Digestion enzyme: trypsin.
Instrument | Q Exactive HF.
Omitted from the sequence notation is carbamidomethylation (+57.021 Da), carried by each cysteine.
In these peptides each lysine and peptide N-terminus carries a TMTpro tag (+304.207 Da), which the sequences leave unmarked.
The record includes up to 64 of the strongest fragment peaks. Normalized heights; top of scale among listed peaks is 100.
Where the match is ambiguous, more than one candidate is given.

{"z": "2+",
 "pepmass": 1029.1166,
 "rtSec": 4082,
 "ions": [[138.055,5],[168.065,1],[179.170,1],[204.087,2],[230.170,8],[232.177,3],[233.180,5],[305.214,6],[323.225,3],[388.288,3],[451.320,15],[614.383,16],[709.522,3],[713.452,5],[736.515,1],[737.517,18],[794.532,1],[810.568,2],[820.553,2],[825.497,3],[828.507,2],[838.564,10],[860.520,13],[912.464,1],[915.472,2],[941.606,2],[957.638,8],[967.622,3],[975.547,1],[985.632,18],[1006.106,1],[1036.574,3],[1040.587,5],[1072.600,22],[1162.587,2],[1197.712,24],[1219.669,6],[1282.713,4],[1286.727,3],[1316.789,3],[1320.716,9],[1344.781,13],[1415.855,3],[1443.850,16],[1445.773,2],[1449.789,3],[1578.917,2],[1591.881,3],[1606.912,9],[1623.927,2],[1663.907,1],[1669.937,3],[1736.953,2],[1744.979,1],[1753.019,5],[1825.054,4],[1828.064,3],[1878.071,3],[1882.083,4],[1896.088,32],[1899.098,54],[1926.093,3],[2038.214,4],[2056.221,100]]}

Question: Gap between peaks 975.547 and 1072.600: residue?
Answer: Here the gap is 97.053, a match for proline (P) with its residue mass of 97.053.

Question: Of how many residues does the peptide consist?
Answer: The peptide has 9 residues.

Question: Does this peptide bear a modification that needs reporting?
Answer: None to report.

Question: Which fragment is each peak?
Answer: 305.214 (whole tag), 451.320 (y1), 614.383 (y2), 709.522 (a1), 713.452 (y3), 737.517 (b1), 810.568 (a2), 820.553 (b2-18), 838.564 (b2), 860.520 (y4), 957.638 (a3), 967.622 (b3-18), 975.547 (y5), 985.632 (b3), 1072.600 (y6), 1197.712 (b5), 1219.669 (y7), 1316.789 (a6), 1320.716 (y8), 1344.781 (b6), 1415.855 (a7), 1443.850 (b7), 1578.917 (a8), 1606.912 (b8)

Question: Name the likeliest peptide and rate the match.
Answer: KTFPDFVYK
Confidence: 0.99

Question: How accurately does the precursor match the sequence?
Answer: The calculated m/z comes out at 1029.1162, for an error of +0.4 ppm.

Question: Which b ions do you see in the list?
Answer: b1, b2, b3, b5, b6, b7 and b8.

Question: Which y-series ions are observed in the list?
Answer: y1, y2, y3, y4, y5, y6, y7 and y8.

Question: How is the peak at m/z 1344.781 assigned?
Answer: m/z 1344.781, ion b6, the first 6 residues (KTFPDF), charge 1+.